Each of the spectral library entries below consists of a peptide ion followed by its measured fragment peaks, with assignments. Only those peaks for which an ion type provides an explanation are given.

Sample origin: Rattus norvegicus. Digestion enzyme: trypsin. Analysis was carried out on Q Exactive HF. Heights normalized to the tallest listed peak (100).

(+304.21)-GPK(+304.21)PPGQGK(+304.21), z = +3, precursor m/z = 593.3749
887.5266 (100) = y6
1778.1122 (85) = prec
891.5909 (38) = b3
790.4738 (26) = y5
305.2145 (17) = whole tag
863.5955 (14) = a3
508.3412 (13) = y2
362.2361 (12) = b1
1270.7819 (9) = b7
693.4216 (9) = y4
451.3201 (8) = y1
1416.8821 (6) = y8
988.6483 (6) = b4
1142.7191 (4) = b6
Match confidence: 0.99

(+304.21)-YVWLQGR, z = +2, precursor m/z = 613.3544
1225.7000 (100) = prec
753.4255 (18) = b3
567.3461 (16) = b2
175.1189 (13) = y1
468.2777 (11) = b1
305.2145 (10) = whole tag
758.4299 (8) = y6
440.2832 (8) = a1
866.5101 (8) = b4
159.0917 (7) = Imm-W
659.3623 (7) = y5
158.0924 (6) = y1-17
136.0757 (5) = Imm-Y
642.3364 (4) = y5-17
725.4326 (4) = a3
473.2823 (3) = y4
232.1405 (3) = y2
343.1724 (3) = y3-17
112.0869 (3) = Imm-R-17
360.1990 (3) = y3
215.1138 (2) = y2-17
456.2563 (2) = y4-17
539.3519 (2) = a2
Match confidence: 0.99

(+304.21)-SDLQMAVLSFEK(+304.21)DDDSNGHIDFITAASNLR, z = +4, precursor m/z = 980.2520
1107.5812 (100) = y10
748.4167 (86) = b4
950.4940 (73) = b6
2926.4436 (59) = b21
1220.6658 (57) = y11
732.4008 (53) = y7
879.4566 (51) = b5
2756.3438 (51) = y22
992.5543 (51) = y9
2869.4321 (45) = y23
1049.5632 (45) = b7
2670.3330 (43) = a19
2561.2710 (41) = b18
110.0713 (39) = Imm-H
2698.3279 (37) = b19
845.4856 (27) = y8
620.3577 (24) = b3
2303.1736 (22) = b15
507.2739 (22) = b2
2393.1956 (21) = y19
2669.3184 (21) = y21
1615.8209 (21) = y15
2968.5017 (19) = y24
3073.5063 (19) = b22
2522.2422 (18) = y20
2188.1516 (16) = b14
1357.7242 (16) = y12
631.3529 (15) = y6
175.1190 (15) = y1
2504.2468 (15) = b17
3039.5327 (15) = y25
1414.7474 (14) = y13
1730.8466 (14) = y16
3045.5183 (13) = a22
120.0808 (13) = Imm-F
2073.1255 (13) = b13
2908.4187 (11) = b21-18
3186.5864 (11) = b23
2738.3308 (10) = y22-18
2811.4138 (10) = b20
305.2146 (10) = whole tag
1162.6447 (10) = b8
560.3156 (9) = y5
Match confidence: 0.99